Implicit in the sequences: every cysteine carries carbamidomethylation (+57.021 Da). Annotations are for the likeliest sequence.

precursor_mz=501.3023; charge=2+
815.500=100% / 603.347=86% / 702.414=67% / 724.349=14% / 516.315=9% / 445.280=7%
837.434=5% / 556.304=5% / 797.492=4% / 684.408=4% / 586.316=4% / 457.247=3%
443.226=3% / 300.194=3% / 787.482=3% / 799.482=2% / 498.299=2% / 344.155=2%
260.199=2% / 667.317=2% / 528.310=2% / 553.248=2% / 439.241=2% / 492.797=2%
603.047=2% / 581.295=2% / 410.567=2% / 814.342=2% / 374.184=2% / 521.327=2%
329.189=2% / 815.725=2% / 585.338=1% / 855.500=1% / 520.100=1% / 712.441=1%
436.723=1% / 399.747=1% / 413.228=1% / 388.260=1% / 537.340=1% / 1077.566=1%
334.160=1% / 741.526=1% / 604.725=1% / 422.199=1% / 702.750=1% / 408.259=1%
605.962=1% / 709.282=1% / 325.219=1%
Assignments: 260.199 is y2, 388.260 is y3, 445.280 is y4, 516.315 is y5, 603.347 is y6, 702.414 is y7, 815.500 is y8, 408.259 is y8^2, 300.194 is b3, 855.500 is b9, 585.338 is y6-H2O, 586.316 is y6-NH3, 684.408 is y7-H2O, 797.492 is y8-H2O, 399.747 is y8-NH3^2, 492.797 is parent-NH3^2
Rank 1: SVLVSAGQLK
Reliability: 99%
Mods: none | Molecular formula: C44H80N12O14 | Calculated mass: 1000.5917 Da | Error: -1.6 ppm | Share of listed intensity explained: 79% | Cleavages seen: 8 of 9 | Order not fixed by the main ion series: S1-V2

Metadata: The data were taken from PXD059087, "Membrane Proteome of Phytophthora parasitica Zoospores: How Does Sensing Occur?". Source species: Phytophthora nicotianae. Sample conditions: material: zoospore cell body membrane fraction; time: zoospore stage; medium: V8 liquid medium, then 2% water agar for 7 days, zoospores released in water; extract: membrane-enriched (Mem-PER), SDS-PAGE gel band in-gel tryptic digest. Proteolytic enzyme: trypsin. Measured on timsTOF Pro.